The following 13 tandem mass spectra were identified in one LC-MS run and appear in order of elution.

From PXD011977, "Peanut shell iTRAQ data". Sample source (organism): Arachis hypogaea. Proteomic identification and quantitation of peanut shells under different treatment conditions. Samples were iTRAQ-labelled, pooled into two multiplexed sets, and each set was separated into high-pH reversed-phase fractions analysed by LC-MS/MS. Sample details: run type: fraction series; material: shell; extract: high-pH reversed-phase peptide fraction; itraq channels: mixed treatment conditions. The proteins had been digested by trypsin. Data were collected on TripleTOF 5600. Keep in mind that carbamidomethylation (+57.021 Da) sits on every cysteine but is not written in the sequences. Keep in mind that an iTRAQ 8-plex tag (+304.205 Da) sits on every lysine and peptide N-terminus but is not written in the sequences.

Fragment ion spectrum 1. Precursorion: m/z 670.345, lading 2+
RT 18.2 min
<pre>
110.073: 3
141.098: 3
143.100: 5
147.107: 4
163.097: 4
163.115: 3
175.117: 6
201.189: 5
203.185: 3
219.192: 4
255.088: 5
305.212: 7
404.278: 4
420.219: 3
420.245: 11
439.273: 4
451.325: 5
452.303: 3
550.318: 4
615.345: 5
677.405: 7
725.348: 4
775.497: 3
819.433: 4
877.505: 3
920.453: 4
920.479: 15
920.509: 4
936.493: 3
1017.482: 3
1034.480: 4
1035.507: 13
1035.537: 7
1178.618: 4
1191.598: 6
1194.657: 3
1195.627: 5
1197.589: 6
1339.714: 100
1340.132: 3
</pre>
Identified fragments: 175.12 is y1; 615.35 is y5; 819.43 is y7; 920.48 is y8; 550.32 is a3; 1339.71 is parent; 305.21 is intact tag
Likeliest peptide: DTGFPLTER
Reliability: 0.99
Alternative assignments: none
Explained intensity: 48%
Bonds covered: 4 of 8

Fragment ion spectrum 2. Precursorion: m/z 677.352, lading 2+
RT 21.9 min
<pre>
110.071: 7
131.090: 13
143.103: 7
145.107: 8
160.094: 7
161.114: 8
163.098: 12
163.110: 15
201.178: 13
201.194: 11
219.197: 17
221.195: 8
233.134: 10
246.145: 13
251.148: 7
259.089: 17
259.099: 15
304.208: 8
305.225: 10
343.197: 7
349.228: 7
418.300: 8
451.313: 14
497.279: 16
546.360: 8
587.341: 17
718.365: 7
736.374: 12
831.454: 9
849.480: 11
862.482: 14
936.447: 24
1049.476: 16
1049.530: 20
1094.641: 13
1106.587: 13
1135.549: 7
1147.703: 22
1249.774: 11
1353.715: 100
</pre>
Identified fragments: 936.45 is y8; 418.30 is b1; 546.36 is b2; 862.48 is b5
Likeliest peptide: LQAMNPYGR
Reliability: 0.90
Alternative assignments: none
Explained intensity: 10%
Bonds covered: 3 of 8

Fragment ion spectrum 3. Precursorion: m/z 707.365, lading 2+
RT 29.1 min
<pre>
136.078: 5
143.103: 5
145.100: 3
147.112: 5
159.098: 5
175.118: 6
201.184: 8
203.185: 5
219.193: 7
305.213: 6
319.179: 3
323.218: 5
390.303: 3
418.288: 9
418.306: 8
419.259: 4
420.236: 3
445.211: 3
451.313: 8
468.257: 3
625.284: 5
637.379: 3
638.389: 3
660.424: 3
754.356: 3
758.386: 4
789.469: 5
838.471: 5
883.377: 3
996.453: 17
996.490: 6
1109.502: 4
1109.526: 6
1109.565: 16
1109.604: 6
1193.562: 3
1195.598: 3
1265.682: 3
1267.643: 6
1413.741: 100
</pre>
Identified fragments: 175.12 is y1; 625.28 is y5; 883.38 is y7; 996.45 is y8; 660.42 is b3; 789.47 is b4; 445.21 is y4-NH3; 390.30 is a1; 1413.74 is parent; 136.08 is imm. Y; 305.21 is intact tag
Likeliest peptide: ILEEYTGER
Reliability: 0.99
Alternative assignments: none
Explained intensity: 51%
Bonds covered: 5 of 8

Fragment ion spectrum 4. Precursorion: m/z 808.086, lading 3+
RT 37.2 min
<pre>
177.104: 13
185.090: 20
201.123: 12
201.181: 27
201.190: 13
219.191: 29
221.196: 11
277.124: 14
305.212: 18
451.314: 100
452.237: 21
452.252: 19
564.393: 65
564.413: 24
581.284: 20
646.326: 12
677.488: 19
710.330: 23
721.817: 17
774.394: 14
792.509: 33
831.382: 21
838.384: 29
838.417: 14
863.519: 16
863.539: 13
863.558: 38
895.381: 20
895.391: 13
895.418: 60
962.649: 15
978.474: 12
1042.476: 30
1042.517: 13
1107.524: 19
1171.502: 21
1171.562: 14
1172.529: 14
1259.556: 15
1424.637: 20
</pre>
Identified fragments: 451.31 is y1; 564.39 is y2; 677.49 is y3; 792.51 is y4; 863.56 is y5; 452.25 is b1; 581.28 is b2; 710.33 is b3; 838.38 is b4; 895.42 is b5; 1042.48 is b6; 1171.50 is b7; 774.39 is b4-CH4SO; 978.47 is b6-CH4SO; 1107.52 is b7-CH4SO; 201.12 is internal TV; 305.21 is intact tag
Likeliest peptide: M[Oxidation]EEQGFESTTVADILK
Reliability: 0.99
Alternative assignments: none
Explained intensity: 58%
Bonds covered: 12 of 15

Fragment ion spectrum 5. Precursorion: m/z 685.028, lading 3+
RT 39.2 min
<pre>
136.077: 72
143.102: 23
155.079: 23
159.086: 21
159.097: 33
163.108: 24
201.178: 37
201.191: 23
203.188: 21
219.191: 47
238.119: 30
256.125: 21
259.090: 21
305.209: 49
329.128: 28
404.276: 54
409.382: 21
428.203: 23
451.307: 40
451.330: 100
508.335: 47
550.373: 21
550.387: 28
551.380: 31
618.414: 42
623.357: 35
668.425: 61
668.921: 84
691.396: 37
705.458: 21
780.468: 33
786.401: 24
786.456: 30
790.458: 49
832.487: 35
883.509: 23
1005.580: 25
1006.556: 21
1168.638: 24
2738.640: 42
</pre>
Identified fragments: 508.34 is y2; 623.36 is y3; 618.41 is b3; 705.46 is b4; 1005.58 is b6; 1168.64 is b7; 136.08 is imm. Y
Likeliest peptide: SIISWNYVYDGK
Reliability: 0.99
Alternative assignments: none
Explained intensity: 19%
Bonds covered: 6 of 11

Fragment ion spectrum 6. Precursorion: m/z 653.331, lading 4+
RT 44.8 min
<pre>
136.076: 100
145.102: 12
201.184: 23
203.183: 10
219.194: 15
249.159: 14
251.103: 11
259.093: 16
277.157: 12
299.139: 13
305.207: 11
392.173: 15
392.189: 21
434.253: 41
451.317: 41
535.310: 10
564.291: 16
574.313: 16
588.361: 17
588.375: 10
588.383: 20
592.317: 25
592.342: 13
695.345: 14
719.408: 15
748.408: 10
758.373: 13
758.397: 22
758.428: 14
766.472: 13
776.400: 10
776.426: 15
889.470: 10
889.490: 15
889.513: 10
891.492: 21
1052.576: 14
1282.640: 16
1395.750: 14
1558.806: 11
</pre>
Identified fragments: 451.32 is y1; 588.38 is y2; 719.41 is y3; 891.49 is y5; 1395.75 is y9; 1558.81 is y10; 434.25 is b1; 535.31 is b2; 592.32 is b3; 776.40 is b5; 889.49 is b6; 1052.58 is b7; 574.31 is b3-H2O; 758.40 is b5-H2O; 748.41 is a5; 136.08 is imm. Y
Likeliest peptide: ETGPSLYYIDYIATMHK
Reliability: 0.99
Alternative assignments: none
Explained intensity: 52%
Bonds covered: 11 of 16

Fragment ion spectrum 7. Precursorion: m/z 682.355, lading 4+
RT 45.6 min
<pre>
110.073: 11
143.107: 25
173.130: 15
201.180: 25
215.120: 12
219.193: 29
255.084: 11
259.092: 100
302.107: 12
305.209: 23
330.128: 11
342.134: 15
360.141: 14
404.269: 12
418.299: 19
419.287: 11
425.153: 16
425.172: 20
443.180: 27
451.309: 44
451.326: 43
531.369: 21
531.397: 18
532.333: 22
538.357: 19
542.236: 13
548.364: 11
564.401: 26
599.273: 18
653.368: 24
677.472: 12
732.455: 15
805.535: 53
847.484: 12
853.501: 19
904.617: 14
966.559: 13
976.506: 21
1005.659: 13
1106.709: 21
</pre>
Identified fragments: 451.33 is y1; 538.36 is y2; 653.37 is y3; 853.50 is y5; 966.56 is y6; 418.30 is b1; 732.46 is b4; 847.48 is b5; 976.51 is b6; 330.13 is internal EAE
Likeliest peptide: LLSNDEAEVDDAALISIDSK
Reliability: 0.90
Alternative assignments: none
Explained intensity: 23%
Bonds covered: 9 of 19

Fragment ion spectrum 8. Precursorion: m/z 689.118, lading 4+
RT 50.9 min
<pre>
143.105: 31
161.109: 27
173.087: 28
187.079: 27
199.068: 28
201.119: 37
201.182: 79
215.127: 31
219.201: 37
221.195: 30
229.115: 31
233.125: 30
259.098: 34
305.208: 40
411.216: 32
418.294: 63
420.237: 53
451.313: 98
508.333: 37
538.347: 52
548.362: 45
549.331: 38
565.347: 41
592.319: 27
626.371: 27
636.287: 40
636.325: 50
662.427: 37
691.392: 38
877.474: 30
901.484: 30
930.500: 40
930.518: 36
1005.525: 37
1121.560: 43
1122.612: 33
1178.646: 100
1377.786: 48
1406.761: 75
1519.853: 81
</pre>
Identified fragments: 451.31 is y1; 548.36 is y2; 1178.65 is y8; 1406.76 is y10; 1519.85 is y11; 418.29 is b1; 549.33 is b2; 662.43 is b3; 1121.56 is b8; 901.48 is y14-NH3^2; 305.21 is intact tag
Likeliest peptide: LMISEGADIIDIGAQSMRPK
Reliability: 0.90
Alternative assignments: none
Explained intensity: 38%
Bonds covered: 9 of 19

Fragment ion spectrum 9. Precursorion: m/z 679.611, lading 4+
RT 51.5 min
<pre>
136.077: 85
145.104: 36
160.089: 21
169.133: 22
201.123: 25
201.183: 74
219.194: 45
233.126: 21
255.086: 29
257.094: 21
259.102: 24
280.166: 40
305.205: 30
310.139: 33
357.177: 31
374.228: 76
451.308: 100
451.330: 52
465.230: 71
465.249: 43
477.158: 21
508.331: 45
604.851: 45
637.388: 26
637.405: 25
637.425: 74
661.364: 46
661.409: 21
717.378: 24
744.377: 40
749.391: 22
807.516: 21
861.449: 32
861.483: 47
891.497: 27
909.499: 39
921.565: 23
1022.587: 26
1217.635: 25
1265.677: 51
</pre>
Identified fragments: 637.43 is y3; 807.52 is y5; 921.57 is y6; 465.25 is b1; 661.36 is b3; 861.48 is b5; 1217.64 is b8; 357.18 is internal LQD; 136.08 is imm. Y
Likeliest peptide: CPVTVLQDYSEVVNGISVK
Reliability: 0.90
Alternative assignments: none
Explained intensity: 25%
Bonds covered: 7 of 18

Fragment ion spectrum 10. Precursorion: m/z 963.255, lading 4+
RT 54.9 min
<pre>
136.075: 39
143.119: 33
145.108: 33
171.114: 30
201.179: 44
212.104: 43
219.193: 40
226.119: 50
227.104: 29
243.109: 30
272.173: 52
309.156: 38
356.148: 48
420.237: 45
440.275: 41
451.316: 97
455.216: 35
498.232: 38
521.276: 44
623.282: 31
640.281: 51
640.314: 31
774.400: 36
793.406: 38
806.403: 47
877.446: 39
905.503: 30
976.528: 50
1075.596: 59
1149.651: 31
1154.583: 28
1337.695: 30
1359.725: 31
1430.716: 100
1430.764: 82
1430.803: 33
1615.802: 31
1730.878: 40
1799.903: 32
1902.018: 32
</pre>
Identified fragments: 272.17 is y2; 806.40 is y7; 877.45 is y8; 976.53 is y9; 1075.60 is y10; 1430.72 is y13; 1430.80 is b11; 1730.88 is b14; 1799.90 is b15-H2O; 455.22 is internal PEEV; 136.08 is imm. Y
Likeliest peptide: TDSRPSIANLAGENSFIDNLPEEVVANSYGLPR
Reliability: 0.90
Alternative assignments: none
Explained intensity: 31%
Bonds covered: 8 of 32

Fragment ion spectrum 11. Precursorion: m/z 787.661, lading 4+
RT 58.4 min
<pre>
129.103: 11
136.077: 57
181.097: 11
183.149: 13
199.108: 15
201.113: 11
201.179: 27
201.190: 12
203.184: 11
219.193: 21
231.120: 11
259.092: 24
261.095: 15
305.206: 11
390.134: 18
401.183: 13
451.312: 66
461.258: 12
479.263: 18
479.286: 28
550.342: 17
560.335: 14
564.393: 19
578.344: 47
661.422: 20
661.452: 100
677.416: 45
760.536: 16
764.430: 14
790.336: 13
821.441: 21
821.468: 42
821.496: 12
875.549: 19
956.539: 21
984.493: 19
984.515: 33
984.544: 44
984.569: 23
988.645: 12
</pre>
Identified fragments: 451.31 is y1; 564.39 is y2; 661.45 is y3; 760.54 is y4; 875.55 is y5; 988.65 is y6; 479.29 is b2; 578.34 is b3; 677.42 is b4; 821.47 is b6; 984.54 is b7; 461.26 is b2-H2O; 560.34 is b3-H2O; 550.34 is a3; 956.54 is a7; 181.10 is internal PT-H2O; 199.11 is internal PT; 259.09 is internal EE; 390.13 is internal MEE; 401.18 is internal PTMA; 136.08 is imm. Y
Likeliest peptide: SSVVSGYPTMAMEEMVGVLDVPLK
Reliability: 0.90
Alternative assignments: none
Explained intensity: 67%
Bonds covered: 11 of 23

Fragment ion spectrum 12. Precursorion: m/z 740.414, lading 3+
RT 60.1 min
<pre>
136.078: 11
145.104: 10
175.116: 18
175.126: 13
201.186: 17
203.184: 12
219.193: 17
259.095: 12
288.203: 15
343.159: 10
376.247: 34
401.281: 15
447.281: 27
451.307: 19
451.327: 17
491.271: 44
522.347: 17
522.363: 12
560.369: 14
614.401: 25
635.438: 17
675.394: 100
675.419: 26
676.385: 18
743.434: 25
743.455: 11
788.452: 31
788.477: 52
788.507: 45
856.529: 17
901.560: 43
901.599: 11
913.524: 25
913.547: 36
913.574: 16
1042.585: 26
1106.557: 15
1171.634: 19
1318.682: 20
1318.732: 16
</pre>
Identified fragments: 175.12 is y1; 288.20 is y2; 401.28 is y3; 614.40 is y5; 743.43 is y6; 856.53 is y7; 913.55 is y8; 1042.59 is y9; 1171.63 is y10; 1318.68 is y11; 376.25 is b1; 447.28 is b2; 560.37 is b3; 675.39 is b4; 788.48 is b5; 901.56 is b6; 913.52 is y16-H2O^2; 343.16 is internal ENV
Likeliest peptide: AALDLIFEEGLENVIIR
Reliability: 0.99
Alternative assignments: none
Explained intensity: 56%
Bonds covered: 15 of 16

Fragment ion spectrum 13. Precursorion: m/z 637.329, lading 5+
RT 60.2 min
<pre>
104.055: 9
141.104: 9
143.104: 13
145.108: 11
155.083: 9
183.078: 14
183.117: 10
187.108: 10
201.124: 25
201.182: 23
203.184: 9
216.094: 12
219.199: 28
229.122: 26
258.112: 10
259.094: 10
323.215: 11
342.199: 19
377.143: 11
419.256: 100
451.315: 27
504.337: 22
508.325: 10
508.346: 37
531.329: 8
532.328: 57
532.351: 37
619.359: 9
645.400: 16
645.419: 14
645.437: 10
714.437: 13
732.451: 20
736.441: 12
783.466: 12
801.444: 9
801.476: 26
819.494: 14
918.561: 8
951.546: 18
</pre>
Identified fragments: 451.32 is y1; 508.35 is y2; 736.44 is y4; 951.55 is y6; 419.26 is b1; 645.42 is b3; 732.45 is b4; 819.49 is b5; 918.56 is b6; 714.44 is b4-H2O; 801.48 is b5-H2O; 504.34 is a2; 187.11 is internal SV; 201.12 is internal LS; 104.06 is imm. M
Likeliest peptide: NILSSVGAEADDGMIDLLLSQVEGK
Reliability: 0.90
Alternative assignments: none
Explained intensity: 47%
Bonds covered: 9 of 24